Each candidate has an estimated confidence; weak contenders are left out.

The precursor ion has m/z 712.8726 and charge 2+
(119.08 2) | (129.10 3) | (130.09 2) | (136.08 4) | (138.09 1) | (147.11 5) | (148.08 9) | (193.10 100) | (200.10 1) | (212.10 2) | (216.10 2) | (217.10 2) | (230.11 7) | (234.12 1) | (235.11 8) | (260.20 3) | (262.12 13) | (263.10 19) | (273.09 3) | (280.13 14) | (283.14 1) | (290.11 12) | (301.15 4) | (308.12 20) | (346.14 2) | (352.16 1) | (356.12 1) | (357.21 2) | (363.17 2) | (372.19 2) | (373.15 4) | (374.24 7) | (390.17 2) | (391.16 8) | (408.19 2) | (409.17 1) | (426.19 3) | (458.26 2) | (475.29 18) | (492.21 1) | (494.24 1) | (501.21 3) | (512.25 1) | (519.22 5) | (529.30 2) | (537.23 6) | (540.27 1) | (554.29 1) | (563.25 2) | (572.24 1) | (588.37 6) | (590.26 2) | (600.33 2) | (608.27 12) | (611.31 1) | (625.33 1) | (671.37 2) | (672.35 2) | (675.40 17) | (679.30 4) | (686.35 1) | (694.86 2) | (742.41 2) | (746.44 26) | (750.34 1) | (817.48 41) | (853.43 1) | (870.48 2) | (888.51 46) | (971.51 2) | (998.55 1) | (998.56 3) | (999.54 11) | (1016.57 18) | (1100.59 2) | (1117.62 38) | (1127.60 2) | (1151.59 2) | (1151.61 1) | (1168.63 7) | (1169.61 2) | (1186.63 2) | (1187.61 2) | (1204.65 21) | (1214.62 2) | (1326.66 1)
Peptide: [Carbamidomethyl]-YSTQAAASITNIK
Confidence: 75%
Peak annotations:
- y1-H2O, 129.10
- y1-NH3, 130.09
- imm(Y), 136.08
- y1, 147.11
- a1, 193.10
- int(QA), 200.10
- int(TQ-H2O), 212.10
- int(TN), 216.10
- int(TQ), 230.11
- y2, 260.20
- a2, 280.13
- int(TQA-H2O), 283.14
- b2-H2O, 290.11
- int(TQA), 301.15
- b2, 308.12
- y3-NH3, 357.21
- int(TQAA), 372.19
- y3, 374.24
- b3-H2O, 391.16
- b3, 409.17
- y4-NH3, 458.26
- y4, 475.29
- b4-H2O, 519.22
- b4, 537.23
- y5, 588.37
- b5-H2O, 590.26
- b5, 608.27
- y6, 675.40
- b6, 679.30
- y7, 746.44
- b7, 750.34
- y8, 817.48
- y9, 888.51
- y10-H2O, 998.56
- y10-NH3, 999.54
- y10, 1016.57
- y11-NH3, 1100.59
- y11, 1117.62
- y12-H2O, 1186.63
- y12, 1204.65

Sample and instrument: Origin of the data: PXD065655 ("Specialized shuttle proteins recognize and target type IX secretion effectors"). This one is from Flavobacterium johnsoniae. Recorded for this sample: strain: CJ1827 (streptomycin-resistant derivative of ATCC 17061); material: cell lysate; medium: Casitone Yeast Extract (CYE); extract: anti-GFP co-immunoprecipitation after DSSO cross-linking. The peptides result from digestion with trypsin. Run on Q Exactive Plus. Charge deconvolution was applied to those fragments whose charge was readable.